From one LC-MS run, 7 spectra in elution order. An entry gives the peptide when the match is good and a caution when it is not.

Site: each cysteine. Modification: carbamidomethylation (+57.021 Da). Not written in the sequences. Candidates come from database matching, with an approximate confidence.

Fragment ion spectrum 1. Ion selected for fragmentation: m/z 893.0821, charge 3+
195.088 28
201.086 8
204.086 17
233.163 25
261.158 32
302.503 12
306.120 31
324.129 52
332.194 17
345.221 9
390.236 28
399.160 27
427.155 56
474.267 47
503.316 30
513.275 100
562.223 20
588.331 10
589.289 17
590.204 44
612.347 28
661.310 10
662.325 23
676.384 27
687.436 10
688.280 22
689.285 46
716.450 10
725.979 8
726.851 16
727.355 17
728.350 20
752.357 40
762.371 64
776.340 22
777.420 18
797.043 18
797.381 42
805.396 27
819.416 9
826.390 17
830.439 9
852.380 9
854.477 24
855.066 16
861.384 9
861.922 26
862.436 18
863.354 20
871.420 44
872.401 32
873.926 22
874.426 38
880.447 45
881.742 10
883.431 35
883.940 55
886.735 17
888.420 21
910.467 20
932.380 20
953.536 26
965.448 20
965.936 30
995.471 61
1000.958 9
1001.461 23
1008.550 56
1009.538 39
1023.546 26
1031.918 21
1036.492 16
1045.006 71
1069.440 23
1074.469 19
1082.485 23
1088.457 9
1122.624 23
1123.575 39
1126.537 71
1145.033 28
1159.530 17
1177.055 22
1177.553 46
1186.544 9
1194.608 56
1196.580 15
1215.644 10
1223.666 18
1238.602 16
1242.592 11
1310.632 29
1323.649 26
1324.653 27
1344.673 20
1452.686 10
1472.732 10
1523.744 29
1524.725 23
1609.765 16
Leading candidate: HGEPFTKEEM[+15.9949]ESCMINKVPGSPR picked at isotope +1 (speculative, 30%) or HGEPFTKEEMESCM[+15.9949]INKVPGSPR picked at isotope +1 (speculative, 30%) or anything else (tentative, 40%)
These differ only in where the modification sits.
Measured neutral mass: 2676.224 Da (M+1 peak)
Peak identities (first sequence):
513.28	y5
995.47	y17-18^2+
324.13	b3
1177.55	y20^2+ M+1
797.38	b7
306.12	b3-18
195.09	b2
612.35	y6
854.48	y8
1082.49	b18^2+
1177.06	y20^2+
1159.53	b20^2+
886.74	prec-18^3+

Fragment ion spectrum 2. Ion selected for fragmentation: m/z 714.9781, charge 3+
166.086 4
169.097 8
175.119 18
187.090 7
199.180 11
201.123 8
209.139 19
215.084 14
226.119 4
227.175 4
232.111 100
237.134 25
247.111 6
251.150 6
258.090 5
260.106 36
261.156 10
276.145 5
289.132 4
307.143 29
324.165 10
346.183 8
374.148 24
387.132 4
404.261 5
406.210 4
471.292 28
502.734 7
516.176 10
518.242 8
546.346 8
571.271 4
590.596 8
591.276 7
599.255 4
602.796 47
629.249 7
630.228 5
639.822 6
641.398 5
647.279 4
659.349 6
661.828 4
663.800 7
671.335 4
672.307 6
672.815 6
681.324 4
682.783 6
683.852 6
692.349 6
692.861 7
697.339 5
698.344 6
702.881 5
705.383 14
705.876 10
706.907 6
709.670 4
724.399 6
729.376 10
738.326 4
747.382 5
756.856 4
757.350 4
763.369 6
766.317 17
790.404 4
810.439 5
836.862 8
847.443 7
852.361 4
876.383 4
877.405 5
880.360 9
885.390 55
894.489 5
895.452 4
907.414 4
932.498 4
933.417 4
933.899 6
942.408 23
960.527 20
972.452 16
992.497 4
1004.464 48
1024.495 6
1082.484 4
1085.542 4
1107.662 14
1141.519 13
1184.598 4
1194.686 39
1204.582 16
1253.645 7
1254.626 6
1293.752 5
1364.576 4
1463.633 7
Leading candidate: unidentified
Measured neutral mass: 2141.912 Da

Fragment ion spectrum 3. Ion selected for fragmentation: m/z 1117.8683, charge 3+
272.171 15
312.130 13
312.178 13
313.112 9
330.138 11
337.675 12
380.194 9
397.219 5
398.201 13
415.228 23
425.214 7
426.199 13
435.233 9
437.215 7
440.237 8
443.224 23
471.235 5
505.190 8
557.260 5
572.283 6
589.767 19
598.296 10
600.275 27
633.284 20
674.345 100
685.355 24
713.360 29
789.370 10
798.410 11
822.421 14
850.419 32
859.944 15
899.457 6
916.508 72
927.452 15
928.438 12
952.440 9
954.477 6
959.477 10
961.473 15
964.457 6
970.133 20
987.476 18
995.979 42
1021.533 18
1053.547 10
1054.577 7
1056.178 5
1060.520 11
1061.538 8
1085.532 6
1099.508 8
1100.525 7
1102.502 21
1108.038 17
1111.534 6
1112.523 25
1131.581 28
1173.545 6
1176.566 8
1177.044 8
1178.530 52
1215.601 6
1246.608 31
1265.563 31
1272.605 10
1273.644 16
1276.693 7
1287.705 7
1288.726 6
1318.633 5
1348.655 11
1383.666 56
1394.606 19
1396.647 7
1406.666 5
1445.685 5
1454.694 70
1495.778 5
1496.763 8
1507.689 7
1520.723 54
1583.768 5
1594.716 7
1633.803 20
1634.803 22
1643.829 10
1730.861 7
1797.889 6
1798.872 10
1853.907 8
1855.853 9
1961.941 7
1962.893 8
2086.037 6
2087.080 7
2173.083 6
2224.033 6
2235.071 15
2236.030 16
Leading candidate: ANSGLPDSGSLKPTAVSSSSLESPEYDPHQHR picked at isotope +1 (firm, 99%)
Mods: none; Matched intensity: 38%; Cleavages seen: 16 of 31; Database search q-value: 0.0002; Measured neutral mass: 3350.583 Da (M+1 peak)
Peak identities:
674.35	y5
1454.69	y27^2+
1178.53	y9
1265.56	y10
1112.52	y20^2+
415.23	a5
443.22	b5
633.28	y10^2+
589.77	y9^2+
1394.61	y11
426.20	b5-17
312.13	b4-18
312.18	y2
337.68	y5^2+
330.14	b4
1348.66	y25^2+
1272.61	b26-18^2+
789.37	y6
952.44	y7
313.11	b4-17
1855.85	y16
440.24	y3
1176.57	y21^2+
505.19	PEYD internal
425.21	b5-18
1507.69	y12
1594.72	y13
1111.53	prec-18^3+
2086.04	b22
2224.03	y20
2173.08	b23
1445.69	y27-18^2+
1495.78	b16
557.26	PDSGSL internal

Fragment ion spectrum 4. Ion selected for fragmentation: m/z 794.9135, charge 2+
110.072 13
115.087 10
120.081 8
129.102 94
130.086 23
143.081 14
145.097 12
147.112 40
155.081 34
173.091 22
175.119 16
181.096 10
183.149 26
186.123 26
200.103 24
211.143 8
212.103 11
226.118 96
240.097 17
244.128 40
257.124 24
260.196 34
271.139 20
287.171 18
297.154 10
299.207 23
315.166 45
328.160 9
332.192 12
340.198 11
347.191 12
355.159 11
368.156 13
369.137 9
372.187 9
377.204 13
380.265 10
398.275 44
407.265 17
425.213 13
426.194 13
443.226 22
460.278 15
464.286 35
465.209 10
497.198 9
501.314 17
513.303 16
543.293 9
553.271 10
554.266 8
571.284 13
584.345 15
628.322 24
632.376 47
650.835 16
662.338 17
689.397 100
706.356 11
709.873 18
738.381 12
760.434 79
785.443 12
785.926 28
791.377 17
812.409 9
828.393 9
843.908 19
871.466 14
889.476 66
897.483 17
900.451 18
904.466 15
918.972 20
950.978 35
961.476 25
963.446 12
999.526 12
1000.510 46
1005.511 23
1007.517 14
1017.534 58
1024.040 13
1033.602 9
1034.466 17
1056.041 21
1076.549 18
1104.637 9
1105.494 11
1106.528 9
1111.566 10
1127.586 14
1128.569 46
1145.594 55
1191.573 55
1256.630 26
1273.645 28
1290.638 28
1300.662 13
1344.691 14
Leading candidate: ATAAQQQEAGPAGFLK picked at isotope +1 (firm, 99%)
Mods: none; Matched intensity: 59%; Cleavages seen: 13 of 15; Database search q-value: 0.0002; Measured neutral mass: 1587.812 Da (M+1 peak)
Peak identities:
689.40	y7
226.12	b3-18
129.10	y1-18
760.43	y8
889.48	y9
1017.53	y10
1145.59	y11
632.38	y6
1000.51	y10-17
1128.57	y11-17
315.17	b4
244.13	b3
147.11	y1
464.29	y4
260.20	y2
155.08	b2-18
1273.65	y12
1256.63	y12-17
257.12	QQ internal
200.10	AQ internal
628.32	y12-18^2+
130.09	y1-17
443.23	b5
173.09	b2
271.14	AAQ internal
287.17	a4
407.27	y3
143.08	AA internal
871.47	y9-18
1127.59	y11-18
1344.69	y13
425.21	b5-18
426.19	b5-17
571.28	b6
999.53	y10-18
145.10	a2
355.16	EAGP internal
297.15	b4-18
115.09	AA-28 internal
553.27	b6-18
372.19	TAAQ internal
328.16	AQQ internal
1106.53	b12-18
120.08	F immonium

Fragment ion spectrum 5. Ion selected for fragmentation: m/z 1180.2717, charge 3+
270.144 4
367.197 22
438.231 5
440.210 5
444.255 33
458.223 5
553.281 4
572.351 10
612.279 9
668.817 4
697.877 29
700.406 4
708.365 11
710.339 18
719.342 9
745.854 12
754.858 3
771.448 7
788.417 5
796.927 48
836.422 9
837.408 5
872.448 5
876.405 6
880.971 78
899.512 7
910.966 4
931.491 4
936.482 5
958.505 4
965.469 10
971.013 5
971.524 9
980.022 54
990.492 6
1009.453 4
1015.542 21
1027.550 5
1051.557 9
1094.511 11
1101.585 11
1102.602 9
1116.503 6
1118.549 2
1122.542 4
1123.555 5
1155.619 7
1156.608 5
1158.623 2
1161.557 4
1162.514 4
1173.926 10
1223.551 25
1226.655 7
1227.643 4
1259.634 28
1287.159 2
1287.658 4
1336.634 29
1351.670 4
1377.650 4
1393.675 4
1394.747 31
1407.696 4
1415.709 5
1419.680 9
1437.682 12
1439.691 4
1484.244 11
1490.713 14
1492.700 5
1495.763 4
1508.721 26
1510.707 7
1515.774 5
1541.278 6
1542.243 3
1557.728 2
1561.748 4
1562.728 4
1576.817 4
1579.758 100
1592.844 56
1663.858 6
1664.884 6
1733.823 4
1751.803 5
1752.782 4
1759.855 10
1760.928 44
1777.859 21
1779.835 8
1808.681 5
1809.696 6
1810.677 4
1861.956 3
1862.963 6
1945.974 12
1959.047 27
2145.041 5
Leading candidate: SVEAALHQEEEITAAPTPAPTPAAQQQAQKPTAR picked at isotope +1 (firm, 99%)
Mods: none; Matched intensity: 79%; Cleavages seen: 23 of 33; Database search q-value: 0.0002; Measured neutral mass: 3537.793 Da (M+1 peak)
Peak identities:
1579.76	b15
880.97	y17^2+
1592.84	y15
980.02	y19^2+
796.93	y15^2+
1760.93	y17
444.26	y4
1394.75	y13
1336.63	b12
697.88	y13^2+
1959.05	y19
1508.72	b14
1223.55	b11
367.20	APTP internal
1777.86	b17
1015.54	y20^2+
710.34	b13-18^2+
1490.71	b14-18
1437.68	b13
745.85	b14-18^2+
1484.24	y28^2+
1101.59	y22^2+
1094.51	b10
708.37	b7
572.35	y5
1759.86	b17-18
965.47	b9
1173.93	prec-18^3+
836.42	b8
719.34	b13^2+
612.28	b11^2+
1419.68	b28^2+
1226.66	y11
1155.62	y10
771.45	y7
899.51	y8
1862.96	y18 M+1
971.01	y19-18^2+
1027.55	y9
438.23	PTPAA internal
458.22	b5
872.45	y17-17^2+
1415.71	y27^2+
440.21	b5-18
788.42	y15-17^2+
1562.73	b15-17
1287.66	y25^2+ M+1
700.41	y6
1351.67	y26^2+
668.82	b12^2+
931.49	y18^2+
1561.75	b15-18
270.14	APT internal
754.86	b14^2+
1861.96	y18
1287.16	y25^2+

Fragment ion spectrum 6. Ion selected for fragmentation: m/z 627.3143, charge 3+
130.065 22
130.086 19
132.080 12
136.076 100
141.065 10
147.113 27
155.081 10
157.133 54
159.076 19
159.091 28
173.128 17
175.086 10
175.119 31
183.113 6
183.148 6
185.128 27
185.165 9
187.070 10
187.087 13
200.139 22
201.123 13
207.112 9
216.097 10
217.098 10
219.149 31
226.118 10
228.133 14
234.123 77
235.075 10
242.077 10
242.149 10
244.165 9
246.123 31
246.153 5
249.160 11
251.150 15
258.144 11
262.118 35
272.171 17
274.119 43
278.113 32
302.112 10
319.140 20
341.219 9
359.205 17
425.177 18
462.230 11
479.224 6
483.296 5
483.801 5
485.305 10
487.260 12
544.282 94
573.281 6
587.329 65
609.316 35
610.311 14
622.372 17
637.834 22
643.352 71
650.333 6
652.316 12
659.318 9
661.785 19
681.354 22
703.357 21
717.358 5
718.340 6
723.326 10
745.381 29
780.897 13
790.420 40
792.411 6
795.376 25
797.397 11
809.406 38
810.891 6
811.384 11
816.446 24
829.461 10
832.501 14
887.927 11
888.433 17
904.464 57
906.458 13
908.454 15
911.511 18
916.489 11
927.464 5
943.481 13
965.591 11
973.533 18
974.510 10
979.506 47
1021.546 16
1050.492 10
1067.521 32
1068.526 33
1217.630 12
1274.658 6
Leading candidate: NFGAGASGPFGSNKPPFAR picked at isotope +1 (firm, 99%)
Mods: none; Matched intensity: 24%; Cleavages seen: 12 of 18; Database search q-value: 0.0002; Measured neutral mass: 1878.921 Da (M+1 peak)
Peak identities:
234.12	a2
587.33	y5
809.41	y17^2+
609.32	y11^2+
262.12	b2
175.12	y1
745.38	y15^2+
681.35	y13^2+
637.83	y12^2+
319.14	b3
973.53	y9
780.90	y16^2+
1217.63	y11
487.26	y9^2+
916.49	y8
302.11	b3-17
829.46	y7
216.10	GAS internal
1274.66	y12
246.15	y2

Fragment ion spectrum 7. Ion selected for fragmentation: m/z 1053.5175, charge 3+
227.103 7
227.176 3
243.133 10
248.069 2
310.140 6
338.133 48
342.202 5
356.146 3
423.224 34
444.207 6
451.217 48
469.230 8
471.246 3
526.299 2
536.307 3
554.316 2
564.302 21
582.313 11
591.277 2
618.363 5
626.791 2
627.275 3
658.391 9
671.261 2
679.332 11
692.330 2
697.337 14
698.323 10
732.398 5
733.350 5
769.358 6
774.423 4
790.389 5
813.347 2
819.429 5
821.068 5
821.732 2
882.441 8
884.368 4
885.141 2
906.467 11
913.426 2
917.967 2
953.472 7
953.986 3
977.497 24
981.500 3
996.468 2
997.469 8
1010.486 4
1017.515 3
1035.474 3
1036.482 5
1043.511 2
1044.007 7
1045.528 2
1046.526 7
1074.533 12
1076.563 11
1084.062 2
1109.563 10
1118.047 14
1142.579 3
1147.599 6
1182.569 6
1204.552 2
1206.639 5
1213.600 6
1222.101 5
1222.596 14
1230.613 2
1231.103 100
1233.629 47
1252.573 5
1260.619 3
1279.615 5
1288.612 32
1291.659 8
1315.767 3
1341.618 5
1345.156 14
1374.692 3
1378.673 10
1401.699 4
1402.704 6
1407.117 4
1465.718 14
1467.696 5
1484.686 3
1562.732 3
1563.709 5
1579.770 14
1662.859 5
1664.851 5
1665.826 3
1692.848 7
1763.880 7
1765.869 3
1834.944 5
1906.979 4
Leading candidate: EPELLDPESGGGAAAALNSSGSAVASSNGATNKK picked at isotope +1 (firm, 99%)
Mods: none; Matched intensity: 66%; Cleavages seen: 24 of 33; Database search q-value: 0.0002; Measured neutral mass: 3157.531 Da (M+1 peak)
Peak identities:
1231.10	y28^2+
338.13	b3-18
451.22	b4-18
1288.61	y29^2+
977.50	y10
564.30	b5-18
1118.05	y26^2+
1222.60	y28-17^2+
1345.16	y30^2+
1579.77	y17
697.34	b6
1465.72	y16
1074.53	y25^2+
906.47	y9
1076.56	y11
582.31	b5
679.33	b6-18
243.13	EL internal
1378.67	y15
1291.66	y14
882.44	y19^2+
469.23	b4
1763.88	y19
1692.85	y18
953.47	y21^2+
227.10	b2
1147.60	y12
1182.57	y27^2+
342.20	LLD internal
1252.57	b13
618.36	y6
732.40	y7
819.43	y8
1834.94	y20
1279.62	y29-18^2+
790.39	y17^2+
1222.10	y28-18^2+
1010.49	b9
1401.70	y31^2+
471.25	ELLD internal
356.15	b3
1562.73	y17-17
1017.52	y23^2+
227.18	LL internal
554.32	a5
917.97	y20^2+

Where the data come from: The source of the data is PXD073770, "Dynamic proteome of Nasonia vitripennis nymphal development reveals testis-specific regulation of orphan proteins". organism=Nasonia vitripennis. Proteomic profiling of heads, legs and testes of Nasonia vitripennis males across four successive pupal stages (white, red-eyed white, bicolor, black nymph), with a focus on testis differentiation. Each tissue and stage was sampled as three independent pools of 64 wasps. Proteolytic enzyme: trypsin. Instrument used: Q Exactive HF.